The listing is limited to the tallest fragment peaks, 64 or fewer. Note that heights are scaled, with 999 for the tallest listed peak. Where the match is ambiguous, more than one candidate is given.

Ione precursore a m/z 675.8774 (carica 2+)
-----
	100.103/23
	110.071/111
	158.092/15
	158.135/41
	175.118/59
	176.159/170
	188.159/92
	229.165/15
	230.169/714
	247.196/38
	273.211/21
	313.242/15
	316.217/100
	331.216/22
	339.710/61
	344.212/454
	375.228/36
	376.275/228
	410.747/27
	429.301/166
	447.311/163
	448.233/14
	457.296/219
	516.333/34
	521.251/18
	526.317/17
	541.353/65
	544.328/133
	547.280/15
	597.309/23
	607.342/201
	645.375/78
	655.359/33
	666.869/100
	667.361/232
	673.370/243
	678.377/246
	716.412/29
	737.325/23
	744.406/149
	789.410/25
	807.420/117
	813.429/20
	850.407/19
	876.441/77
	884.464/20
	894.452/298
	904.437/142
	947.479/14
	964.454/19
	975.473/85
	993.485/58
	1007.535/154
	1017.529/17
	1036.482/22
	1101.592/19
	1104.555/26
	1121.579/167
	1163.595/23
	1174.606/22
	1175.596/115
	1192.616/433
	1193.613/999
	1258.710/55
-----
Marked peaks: 230.169 [tag ion], 316.217 [a(1)], 344.212 [b(1)], 376.275 [y(1)], 429.301 [a(2)], 447.311 [y(2)], 457.296 [b(2)], 516.333 [a(3)], 526.317 [b(3)-H2O], 544.328 [b(3)], 607.342 [y(3)], 645.375 [a(4)], 655.359 [b(4)-H2O], 666.869 [precursor-H2O²⁺], 667.361 [precursor-NH3²⁺], 673.370 [b(4)], 678.377 [y(4)], 716.412 [a(5)], 744.406 [b(5)], 789.410 [y(5)-H2O], 807.420 [y(5)], 876.441 [y(6)-H2O], 894.452 [y(6)], 904.437 [b(6)], 947.479 [a(7)], 975.473 [b(7)], 1007.535 [y(7)]
Ranked matches: {"(tmt)-NLSEAC(cam)AK(tmt)": "confident"}
Precursor mass error: +1.8 ppm
Matched intensity: 60%
Cleavages seen: 7 of 7
Measured neutral mass: 1349.740 Da

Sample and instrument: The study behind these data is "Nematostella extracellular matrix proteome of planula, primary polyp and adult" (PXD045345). The sample was obtained from Nematostella vectensis. Recorded for this sample: material: decellularized mesoglea (extracellular matrix). Protease: trypsin. The data come from Q Exactive.